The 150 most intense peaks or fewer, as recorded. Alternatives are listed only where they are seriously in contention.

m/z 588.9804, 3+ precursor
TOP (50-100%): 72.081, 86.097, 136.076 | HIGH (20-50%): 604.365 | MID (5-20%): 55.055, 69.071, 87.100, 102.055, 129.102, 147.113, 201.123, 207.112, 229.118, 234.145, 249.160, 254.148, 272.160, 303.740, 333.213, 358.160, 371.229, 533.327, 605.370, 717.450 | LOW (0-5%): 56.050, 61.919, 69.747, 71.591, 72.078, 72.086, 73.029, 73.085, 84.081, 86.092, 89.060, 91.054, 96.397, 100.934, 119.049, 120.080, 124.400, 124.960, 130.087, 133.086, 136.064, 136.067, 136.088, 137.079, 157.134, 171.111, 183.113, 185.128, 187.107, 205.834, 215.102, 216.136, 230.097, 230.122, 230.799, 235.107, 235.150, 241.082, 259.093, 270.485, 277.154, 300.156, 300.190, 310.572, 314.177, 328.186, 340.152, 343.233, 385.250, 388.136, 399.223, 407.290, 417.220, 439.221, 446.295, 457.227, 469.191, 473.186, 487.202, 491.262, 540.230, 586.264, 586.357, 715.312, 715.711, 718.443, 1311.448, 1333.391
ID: LDVEEEVAYIASLVSK
Estimated confidence: 99%
Modified residues: none | Molecular formula: C79H129N17O28 | Calculated monoisotopic mass: 1763.9193 Da | Precursor mass error: +0.0 ppm | Matched intensity: 82% | Backbone bonds with an ion: 12 of 15 | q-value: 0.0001 | From protein: Methionine--tRNA ligase (metG, A0A3F3HG39) | Position in protein: 527-542 | Species: Fructobacillus tropaeoli | Measured neutral mass: 1763.919 Da | Stretches of unproven order: L1-D2, V7-Y9
Identified fragments: 86.097 -> immonium L/I | 136.076 -> immonium Y | 72.081 -> immonium V | 604.365 -> y6 | 234.145 -> y2 | 229.118 -> b2 | 533.327 -> y5 | 249.160 -> internal-YI-CO | 333.213 -> y3 | 254.148 -> internal-IAS-H2O | 717.450 -> y7 | 605.370 -> y6 isotope | 201.123 -> a2 | 102.055 -> immonium E | 272.160 -> internal-IAS | 147.113 -> y1 | 87.100 -> immonium L/I isotope | 358.160 -> internal-VEE | 207.112 -> internal-AY-CO | 371.229 -> internal-ASLV | 129.102 -> y1-H2O | 446.295 -> y4 | 235.107 -> internal-AY | 84.081 -> immonium K-NH3 | 259.093 -> internal-EE | 715.312 -> b6 | 187.107 -> internal-VS | 457.227 -> b4 | 300.190 -> a3 | 277.154 -> internal-YI | 216.136 -> y2-H2O | 137.079 -> immonium Y isotope | 388.136 -> internal-EEE | 487.202 -> internal-VEEE | 241.082 -> internal-EE-H2O | 215.102 -> internal-DV | 157.134 -> internal-IA-CO | 340.152 -> internal-VEE-H2O | 586.264 -> b5 | 586.357 -> y6-H2O | 328.186 -> b3 | 473.186 -> internal-DVEE | 300.156 -> internal-EVA | 185.128 -> internal-IA | 73.085 -> immonium V isotope | 130.087 -> y1-NH3 | 439.221 -> b4-H2O | 235.150 -> y2 isotope | 171.111 -> internal-VA | 230.122 -> b2 isotope

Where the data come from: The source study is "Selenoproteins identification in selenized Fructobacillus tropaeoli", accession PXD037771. In terms of species, the sample is from Fructobacillus tropaeoli. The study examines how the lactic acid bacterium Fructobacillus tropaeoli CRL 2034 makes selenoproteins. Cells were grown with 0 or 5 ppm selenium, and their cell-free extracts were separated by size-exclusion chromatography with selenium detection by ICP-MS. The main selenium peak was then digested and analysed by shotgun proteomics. Conditions of this sample: strain: CRL 2034; material: cell-free extract; medium: MRSf; time: 24 h growth; extract: size-exclusion chromatography selenium peak fraction, trypsin digest. Digestion: trypsin. The instrument was Q Exactive HF, and the fragmentation method was HCD.